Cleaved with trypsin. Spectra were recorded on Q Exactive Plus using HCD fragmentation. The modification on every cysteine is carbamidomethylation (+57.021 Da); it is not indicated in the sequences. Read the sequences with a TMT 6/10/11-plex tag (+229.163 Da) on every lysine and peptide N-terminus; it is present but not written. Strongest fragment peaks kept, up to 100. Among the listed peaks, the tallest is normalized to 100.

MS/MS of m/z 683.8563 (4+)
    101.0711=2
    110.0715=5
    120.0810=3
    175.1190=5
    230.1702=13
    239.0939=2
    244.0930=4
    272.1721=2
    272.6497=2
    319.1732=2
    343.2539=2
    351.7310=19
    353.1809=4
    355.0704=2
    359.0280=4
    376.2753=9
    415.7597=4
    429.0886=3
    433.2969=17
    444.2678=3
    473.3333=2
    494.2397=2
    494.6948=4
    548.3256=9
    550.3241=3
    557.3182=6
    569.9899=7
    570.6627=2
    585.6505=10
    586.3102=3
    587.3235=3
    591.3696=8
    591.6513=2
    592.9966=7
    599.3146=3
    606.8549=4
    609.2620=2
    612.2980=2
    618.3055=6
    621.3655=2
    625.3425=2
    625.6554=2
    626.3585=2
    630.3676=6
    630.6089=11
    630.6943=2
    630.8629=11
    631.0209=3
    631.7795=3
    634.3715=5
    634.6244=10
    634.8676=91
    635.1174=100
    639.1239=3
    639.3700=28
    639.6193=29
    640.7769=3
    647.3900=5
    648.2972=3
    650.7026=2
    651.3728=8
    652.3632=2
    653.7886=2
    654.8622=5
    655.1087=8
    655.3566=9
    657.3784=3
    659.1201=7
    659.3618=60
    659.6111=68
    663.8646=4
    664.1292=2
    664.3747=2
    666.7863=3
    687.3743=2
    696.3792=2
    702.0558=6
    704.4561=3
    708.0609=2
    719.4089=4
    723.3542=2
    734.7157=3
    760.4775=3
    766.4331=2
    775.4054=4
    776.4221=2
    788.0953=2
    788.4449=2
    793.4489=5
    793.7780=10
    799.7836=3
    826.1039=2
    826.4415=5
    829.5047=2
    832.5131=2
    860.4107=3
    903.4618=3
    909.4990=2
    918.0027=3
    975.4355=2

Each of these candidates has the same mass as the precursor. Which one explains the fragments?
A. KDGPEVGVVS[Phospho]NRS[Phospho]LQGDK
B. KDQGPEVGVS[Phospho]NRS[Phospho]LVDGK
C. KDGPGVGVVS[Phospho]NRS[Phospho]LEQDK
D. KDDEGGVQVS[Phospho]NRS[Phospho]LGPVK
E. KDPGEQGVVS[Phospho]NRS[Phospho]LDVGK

B; KDQGPEVGVS[Phospho]NRS[Phospho]LVDGK. Counting the matched b and y ions gives 4 for A, 12 for B, 2 for C, 4 for D and 8 for E.

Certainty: confident
Annotation:
mz,ion
101.0711,immonium Q
230.1702,tag ion
351.7310,b2++
376.2753,y1+
415.7597,b3++
433.2969,y2+
444.2678,b4++
548.3256,y3+
550.3241,y8-H3PO4++
557.3182,b6++
599.3146,y8++
606.8549,b7++
626.3585,b8-H2O++
630.3676,y4-NH3+
647.3900,y4+
659.3618,precursor-H3PO4++++
659.6111,precursor-H3PO4++++ isotope
719.4089,b10-H3PO4++
760.4775,y5+
776.4221,b11-H3PO4++
829.5047,y6-H3PO4+
903.4618,b12++